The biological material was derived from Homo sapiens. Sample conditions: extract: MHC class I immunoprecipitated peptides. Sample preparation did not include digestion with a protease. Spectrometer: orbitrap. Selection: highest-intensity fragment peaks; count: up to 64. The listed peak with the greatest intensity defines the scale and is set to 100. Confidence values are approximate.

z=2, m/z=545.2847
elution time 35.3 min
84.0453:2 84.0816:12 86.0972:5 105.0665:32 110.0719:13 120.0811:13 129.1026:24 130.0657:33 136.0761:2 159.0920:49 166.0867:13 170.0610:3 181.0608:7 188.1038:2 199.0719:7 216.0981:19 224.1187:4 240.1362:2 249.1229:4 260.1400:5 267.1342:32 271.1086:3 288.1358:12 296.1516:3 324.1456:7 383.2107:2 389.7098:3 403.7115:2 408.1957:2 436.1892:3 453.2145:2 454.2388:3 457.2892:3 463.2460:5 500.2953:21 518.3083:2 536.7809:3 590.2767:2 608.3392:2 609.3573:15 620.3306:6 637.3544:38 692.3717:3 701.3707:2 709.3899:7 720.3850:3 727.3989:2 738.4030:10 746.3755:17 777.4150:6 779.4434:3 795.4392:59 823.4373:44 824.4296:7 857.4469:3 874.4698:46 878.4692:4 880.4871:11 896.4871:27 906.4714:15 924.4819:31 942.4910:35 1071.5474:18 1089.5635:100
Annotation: y1 +F 166.0867, y2 +T 267.1342, y3 +W 453.2145, y4 +H 590.2767, y5 +R 746.3755, y6 +K 874.4698, b2 +SQ 216.0981, b4 +KR 500.2953, b5 +H 637.3544, b6 +W 823.4373, b7 +T 924.4819, y2-18 249.1229, y6-17 857.4469, b2-17 199.0719, b5-17 620.3306, b6-17^2+ 403.7115, b7-18 906.4714, a2 188.1038, a5 609.3573, a6 795.4392, a7 896.4871, p 1089.5635, internal WT-28 260.1400, internal WT 288.1358, internal HW-28 296.1516, internal HW 324.1456, internal KRHW 608.3392, Imm-Q-17 84.0453, Imm-K-17 84.0816, Imm-H 110.0719, Imm-F 120.0811, Imm-W 159.0920
Possible identities: {"SQKRHWTF": "99%"}
Chemical formula: C50H72N16O12
Calculated mass: 1088.5516 Da
Precursor mass error: +3.0 ppm
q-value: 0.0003
Protein: Cyclin-H (CCNH, P51946)
Observed mass: 1088.555 Da